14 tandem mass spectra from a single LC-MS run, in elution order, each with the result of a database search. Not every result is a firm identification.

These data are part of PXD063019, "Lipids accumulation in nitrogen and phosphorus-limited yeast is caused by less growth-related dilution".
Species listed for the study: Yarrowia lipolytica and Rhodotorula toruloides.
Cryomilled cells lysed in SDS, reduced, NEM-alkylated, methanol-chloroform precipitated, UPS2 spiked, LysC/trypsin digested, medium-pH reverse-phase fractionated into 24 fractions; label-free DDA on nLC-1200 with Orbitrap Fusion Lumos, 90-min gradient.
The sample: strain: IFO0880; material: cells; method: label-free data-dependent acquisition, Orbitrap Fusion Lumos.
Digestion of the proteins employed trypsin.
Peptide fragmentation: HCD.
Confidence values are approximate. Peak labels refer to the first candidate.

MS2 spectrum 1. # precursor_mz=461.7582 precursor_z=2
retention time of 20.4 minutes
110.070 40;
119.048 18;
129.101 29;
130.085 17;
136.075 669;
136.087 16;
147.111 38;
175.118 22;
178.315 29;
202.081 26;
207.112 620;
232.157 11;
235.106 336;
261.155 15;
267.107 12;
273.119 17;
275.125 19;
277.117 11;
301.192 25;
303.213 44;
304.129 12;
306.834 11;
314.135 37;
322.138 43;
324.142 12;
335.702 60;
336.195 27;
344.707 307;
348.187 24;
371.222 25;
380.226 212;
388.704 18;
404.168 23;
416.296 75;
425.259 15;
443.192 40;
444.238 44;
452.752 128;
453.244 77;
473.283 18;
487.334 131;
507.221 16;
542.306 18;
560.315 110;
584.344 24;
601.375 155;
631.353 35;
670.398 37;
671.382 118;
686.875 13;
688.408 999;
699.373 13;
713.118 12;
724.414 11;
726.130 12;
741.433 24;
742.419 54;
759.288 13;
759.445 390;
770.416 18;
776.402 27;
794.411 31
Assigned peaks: 175.118: y1 +R | 303.213: y2 +K | 416.296: y3 +I | 601.375: y5 +AN | 301.192: y5 2+ | 759.445: y7 +GT | 380.226: y7 2+ | 322.138: b3 +YGT | 507.221: b5 +AN | 584.344: y5-NH3 | 741.433: y7-H2O | 742.419: y7-NH3 | 371.222: y7-H2O 2+ | 304.129: b3-H2O | 452.752: prec-H2O 2+ | 453.244: prec-NH3 2+ | 136.075: Imm-Y
Assignment: YGTANIKR, probability 60% or other, probability 40%

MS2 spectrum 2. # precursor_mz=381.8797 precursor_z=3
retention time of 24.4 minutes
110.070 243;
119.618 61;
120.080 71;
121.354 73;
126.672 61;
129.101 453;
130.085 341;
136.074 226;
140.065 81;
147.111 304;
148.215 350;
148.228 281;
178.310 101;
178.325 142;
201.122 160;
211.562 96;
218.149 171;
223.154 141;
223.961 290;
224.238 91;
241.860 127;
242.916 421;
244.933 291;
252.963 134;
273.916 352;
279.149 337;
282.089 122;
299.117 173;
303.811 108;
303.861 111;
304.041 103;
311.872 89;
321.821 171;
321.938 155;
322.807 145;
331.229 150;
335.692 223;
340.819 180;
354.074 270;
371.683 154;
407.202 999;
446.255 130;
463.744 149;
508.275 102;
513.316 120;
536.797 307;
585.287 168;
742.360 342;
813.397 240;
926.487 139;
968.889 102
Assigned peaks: 147.111: y1 +K | 218.149: y2 +A | 331.229: y3 +L | 446.255: y4 +D | 536.797: y9 2+ | 585.287: b5 | 813.397: b7 +LD | 407.202: b7 2+ | 926.487: b8 +L | 463.744: b8 2+ | 129.101: y1-H2O | 130.085: y1-NH3 | 201.122: y2-NH3 | 110.070: Imm-H | 136.074: Imm-Y
Assignment: AGYRHLDLAK, probability 95%
Mass error: -2.1 ppm; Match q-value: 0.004

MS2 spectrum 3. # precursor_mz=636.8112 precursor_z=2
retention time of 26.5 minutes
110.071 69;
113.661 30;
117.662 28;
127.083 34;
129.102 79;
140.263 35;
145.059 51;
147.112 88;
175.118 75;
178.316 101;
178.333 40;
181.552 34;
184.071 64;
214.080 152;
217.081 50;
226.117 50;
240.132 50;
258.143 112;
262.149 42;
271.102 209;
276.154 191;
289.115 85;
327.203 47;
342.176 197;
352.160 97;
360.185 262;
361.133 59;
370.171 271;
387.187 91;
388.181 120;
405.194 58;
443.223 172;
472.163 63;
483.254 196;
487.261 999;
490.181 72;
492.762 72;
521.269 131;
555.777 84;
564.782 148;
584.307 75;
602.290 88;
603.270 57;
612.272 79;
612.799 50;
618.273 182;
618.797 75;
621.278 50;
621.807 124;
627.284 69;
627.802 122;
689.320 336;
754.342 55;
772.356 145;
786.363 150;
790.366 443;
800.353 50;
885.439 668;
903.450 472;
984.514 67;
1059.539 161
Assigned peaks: none
Assignment: unidentified

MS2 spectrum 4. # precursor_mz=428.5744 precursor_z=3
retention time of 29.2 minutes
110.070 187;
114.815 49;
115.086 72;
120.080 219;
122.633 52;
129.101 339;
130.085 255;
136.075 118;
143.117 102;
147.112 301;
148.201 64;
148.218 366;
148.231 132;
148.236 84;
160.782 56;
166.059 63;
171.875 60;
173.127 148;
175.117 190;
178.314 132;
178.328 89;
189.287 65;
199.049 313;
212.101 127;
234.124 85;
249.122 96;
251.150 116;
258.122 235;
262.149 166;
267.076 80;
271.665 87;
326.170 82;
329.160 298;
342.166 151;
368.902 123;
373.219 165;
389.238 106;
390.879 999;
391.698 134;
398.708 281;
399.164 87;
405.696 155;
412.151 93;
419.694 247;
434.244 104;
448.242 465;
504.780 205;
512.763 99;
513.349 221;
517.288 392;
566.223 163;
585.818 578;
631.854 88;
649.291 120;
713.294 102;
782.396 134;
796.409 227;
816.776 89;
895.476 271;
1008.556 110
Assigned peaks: 147.112: y1 +K | 389.238: y3 +LE | 517.288: y8 2+ | 585.818: y9 2+ +H | 390.879: y9 3+ | 251.150: b2 +LH | 796.409: b6 | 398.708: b6 2+ | 895.476: b7 +V | 448.242: b7 2+ | 1008.556: b8 +L | 504.780: b8 2+ | 129.101: y1-H2O | 130.085: y1-NH3 | 326.170: internal PEV | 110.070: Imm-H | 136.075: Imm-Y
Assignment: LHRYPEVLEK, probability 85% or other, probability 15%
Mass error: -1.6 ppm; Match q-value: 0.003

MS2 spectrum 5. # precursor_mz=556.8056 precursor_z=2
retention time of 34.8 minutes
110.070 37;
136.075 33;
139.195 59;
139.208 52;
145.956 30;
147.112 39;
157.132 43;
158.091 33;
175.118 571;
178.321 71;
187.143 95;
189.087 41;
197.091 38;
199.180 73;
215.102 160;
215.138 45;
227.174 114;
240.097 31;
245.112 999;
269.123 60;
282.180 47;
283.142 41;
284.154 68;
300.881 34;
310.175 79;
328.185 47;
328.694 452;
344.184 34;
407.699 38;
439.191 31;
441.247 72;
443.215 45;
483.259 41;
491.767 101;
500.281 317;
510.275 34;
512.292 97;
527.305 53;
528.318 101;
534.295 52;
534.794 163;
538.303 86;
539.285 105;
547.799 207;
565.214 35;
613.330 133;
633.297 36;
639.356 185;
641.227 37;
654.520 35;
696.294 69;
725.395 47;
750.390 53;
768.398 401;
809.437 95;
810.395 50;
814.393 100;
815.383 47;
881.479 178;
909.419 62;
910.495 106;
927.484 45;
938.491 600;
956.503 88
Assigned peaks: 175.118: y1 +R | 500.281: y4 +PVE | 328.694: y5 2+ +R | 215.102: b2 +(ac)-AT | 328.185: b3 +L | 613.330: b5 +ER | 938.491: b8 +PVE | 158.091: y1-NH3 | 483.259: y4-NH3 | 639.356: y5-NH3 | 768.398: y6-NH3 | 881.479: y7-NH3 | 441.247: y7-NH3 2+ | 491.767: y8-NH3 2+ | 197.091: b2-H2O | 310.175: b3-H2O | 910.495: a8 | 547.799: prec-H2O 2+ | 187.143: internal TL-CO | 215.138: internal TL
Assignment: (ac)-ATLERPVER, probability 90%
Mass error: -1.7 ppm; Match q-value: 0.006

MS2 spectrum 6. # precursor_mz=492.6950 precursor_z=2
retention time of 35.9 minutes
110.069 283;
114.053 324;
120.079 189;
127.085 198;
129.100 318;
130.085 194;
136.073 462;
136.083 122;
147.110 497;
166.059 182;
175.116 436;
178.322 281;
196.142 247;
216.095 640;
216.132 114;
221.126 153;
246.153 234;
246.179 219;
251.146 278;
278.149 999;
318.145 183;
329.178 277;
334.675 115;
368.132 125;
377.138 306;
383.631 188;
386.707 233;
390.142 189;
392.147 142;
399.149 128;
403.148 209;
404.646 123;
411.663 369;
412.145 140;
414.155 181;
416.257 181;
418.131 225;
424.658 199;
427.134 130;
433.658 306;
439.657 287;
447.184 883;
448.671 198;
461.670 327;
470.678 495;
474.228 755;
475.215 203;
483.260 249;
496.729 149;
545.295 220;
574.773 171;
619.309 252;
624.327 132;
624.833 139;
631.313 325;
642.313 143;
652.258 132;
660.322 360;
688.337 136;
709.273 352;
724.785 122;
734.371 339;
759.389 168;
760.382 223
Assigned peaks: none
Assignment: none found

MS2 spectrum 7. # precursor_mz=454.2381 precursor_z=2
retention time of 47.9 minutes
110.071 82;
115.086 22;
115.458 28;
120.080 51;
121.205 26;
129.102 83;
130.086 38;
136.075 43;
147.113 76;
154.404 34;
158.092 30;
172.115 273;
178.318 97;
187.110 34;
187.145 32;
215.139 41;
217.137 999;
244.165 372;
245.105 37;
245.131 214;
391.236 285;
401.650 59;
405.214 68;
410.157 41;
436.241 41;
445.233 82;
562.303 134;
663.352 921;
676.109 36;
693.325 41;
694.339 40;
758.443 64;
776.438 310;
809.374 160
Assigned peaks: 147.113: y1 +K | 391.236: y3 +PF | 562.303: y5 +GN | 663.352: y6 +T | 776.438: y7 +L | 245.131: b2 +ML | 129.102: y1-H2O | 130.086: y1-NH3 | 217.137: a2 | 445.233: prec-H2O 2+ | 187.145: internal LT-CO | 215.139: internal LT | 120.080: Imm-F
Assignment: MLTGNPFK, probability 90%
Mass error: -1.8 ppm; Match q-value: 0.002

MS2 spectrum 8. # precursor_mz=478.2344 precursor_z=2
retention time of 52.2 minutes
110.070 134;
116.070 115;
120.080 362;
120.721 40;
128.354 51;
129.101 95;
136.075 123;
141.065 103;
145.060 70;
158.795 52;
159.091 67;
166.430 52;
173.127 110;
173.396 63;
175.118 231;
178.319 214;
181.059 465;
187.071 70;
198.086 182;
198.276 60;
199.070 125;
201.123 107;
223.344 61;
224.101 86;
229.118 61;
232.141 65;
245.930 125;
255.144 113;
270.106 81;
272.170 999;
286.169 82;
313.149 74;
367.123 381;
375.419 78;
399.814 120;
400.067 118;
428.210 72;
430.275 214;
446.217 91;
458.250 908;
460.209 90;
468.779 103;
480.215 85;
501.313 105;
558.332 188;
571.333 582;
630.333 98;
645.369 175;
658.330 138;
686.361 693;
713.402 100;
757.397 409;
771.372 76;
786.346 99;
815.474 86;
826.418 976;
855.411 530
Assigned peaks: 175.118: y1 +R | 272.170: y2 +P | 658.330: y5 +WAE | 757.397: y6 +V | 199.070: b2 +(pyro)-QS | 255.144: y2-NH3 | 826.418: y7-H2O | 181.059: b2-H2O | 159.091: Imm-W
Assignment: (pyro)-QSVWAEPR, probability 50% or other, probability 50%

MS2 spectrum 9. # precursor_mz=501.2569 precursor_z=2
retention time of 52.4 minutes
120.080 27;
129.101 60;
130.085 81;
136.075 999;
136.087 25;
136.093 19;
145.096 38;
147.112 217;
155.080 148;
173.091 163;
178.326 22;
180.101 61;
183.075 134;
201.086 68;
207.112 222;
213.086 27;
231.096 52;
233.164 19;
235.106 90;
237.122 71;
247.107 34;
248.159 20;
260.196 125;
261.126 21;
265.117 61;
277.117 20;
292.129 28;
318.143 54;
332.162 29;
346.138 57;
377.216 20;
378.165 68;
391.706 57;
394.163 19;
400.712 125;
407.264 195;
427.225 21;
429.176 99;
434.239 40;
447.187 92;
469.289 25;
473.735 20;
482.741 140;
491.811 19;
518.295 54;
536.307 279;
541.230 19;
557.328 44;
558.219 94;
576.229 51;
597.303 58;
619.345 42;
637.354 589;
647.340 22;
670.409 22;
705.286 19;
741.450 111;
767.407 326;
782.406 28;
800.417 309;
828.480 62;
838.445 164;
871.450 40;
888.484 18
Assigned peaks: none
Assignment: not identified
Several fragments fit a peptide of similar m/z: EAYTEFLK, charge 2, m/z 500.75; its peaks: 147.112: y1 | 201.086: b2 | 260.196: y2 | 407.264: y3 | 536.307: y4 | 637.354: y5 | 800.417: y6 | 871.450: y7

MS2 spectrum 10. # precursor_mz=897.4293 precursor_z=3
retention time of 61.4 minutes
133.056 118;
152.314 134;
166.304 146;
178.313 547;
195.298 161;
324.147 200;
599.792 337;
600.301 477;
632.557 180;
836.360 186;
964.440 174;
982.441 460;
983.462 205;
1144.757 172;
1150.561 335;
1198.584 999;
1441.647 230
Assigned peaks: 1198.584: y12 | 599.792: y12 2+ | 1441.647: y15 +DGA | 324.147: b2 +HW | 982.441: b8 | 1150.561: b10 +PA | 964.440: b8-H2O
Assignment: HWWTVGSQPAVDGAPSADSVHGFGPK, probability 60% or other, probability 40%

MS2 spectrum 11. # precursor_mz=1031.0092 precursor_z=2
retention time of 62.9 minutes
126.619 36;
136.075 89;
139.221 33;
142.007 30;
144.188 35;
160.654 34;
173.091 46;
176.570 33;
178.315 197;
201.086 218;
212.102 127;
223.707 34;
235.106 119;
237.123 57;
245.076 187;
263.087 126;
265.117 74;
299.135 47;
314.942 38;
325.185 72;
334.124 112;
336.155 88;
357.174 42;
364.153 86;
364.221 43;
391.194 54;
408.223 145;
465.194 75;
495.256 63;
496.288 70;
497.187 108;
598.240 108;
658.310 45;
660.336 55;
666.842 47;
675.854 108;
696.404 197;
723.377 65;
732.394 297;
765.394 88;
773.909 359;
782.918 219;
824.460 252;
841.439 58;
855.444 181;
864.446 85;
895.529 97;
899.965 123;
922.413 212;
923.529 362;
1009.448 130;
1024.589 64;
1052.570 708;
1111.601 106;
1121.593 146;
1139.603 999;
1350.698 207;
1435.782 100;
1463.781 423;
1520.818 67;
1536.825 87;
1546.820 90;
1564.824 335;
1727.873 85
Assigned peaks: none
Assignment: unknown

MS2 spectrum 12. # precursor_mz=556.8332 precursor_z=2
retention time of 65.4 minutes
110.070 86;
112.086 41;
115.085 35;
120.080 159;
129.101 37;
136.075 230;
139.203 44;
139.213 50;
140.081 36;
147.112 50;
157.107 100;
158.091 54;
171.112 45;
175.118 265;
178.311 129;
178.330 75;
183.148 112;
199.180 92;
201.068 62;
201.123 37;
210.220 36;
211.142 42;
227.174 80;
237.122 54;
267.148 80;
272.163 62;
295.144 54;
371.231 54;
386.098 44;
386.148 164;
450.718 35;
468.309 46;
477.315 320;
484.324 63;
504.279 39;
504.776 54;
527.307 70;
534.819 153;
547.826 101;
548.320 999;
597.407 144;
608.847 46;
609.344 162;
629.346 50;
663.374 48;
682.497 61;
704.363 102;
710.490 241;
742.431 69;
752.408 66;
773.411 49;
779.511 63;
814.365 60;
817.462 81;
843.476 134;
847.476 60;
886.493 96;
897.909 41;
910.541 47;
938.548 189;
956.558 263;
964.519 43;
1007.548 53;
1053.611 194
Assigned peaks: 175.118: y1 +R | 629.346: y4 +LIC(nem) | 742.431: y5 +L | 843.476: y6 +T | 956.558: y7 +L | 484.324: b4 | 597.407: b5 +L | 710.490: b6 +I | 938.548: b7 +C(nem) | 157.107: y1-H2O | 158.091: y1-NH3 | 386.148: y2-NH3 | 682.497: a6 | 547.826: prec-H2O 2+ | 548.320: prec-NH3 2+ | 199.180: internal LL-CO | 227.174: internal LL | 112.086: Imm-R-NH3
Assignment: RLTLLIC(nem)R, probability 99%
Mass error: -1.6 ppm; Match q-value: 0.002

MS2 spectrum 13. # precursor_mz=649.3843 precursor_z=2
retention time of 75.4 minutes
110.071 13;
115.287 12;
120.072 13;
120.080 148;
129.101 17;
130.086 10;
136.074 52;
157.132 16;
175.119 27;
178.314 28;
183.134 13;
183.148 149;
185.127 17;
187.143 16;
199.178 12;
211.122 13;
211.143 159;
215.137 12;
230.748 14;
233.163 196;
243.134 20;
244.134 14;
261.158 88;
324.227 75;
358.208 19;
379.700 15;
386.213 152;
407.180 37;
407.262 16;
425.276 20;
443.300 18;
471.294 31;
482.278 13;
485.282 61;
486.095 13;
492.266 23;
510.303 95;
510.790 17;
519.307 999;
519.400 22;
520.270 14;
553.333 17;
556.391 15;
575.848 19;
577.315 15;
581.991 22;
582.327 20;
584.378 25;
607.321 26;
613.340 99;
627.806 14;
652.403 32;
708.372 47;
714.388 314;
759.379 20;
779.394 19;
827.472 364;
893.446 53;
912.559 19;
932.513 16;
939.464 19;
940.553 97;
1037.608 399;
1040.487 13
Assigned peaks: none
Assignment: not identified

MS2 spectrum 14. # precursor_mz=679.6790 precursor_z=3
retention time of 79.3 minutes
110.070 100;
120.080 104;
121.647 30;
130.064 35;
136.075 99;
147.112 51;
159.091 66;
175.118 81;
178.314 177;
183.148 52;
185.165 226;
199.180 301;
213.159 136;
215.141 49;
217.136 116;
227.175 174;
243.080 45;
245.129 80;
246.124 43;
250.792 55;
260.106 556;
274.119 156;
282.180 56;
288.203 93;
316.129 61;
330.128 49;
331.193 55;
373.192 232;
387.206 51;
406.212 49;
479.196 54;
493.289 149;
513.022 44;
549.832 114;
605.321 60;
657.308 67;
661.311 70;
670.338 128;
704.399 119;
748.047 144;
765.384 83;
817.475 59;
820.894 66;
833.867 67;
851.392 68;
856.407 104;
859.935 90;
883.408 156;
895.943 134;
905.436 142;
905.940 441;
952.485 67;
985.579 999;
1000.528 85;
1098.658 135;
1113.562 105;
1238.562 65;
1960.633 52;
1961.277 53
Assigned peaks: none
Assignment: none found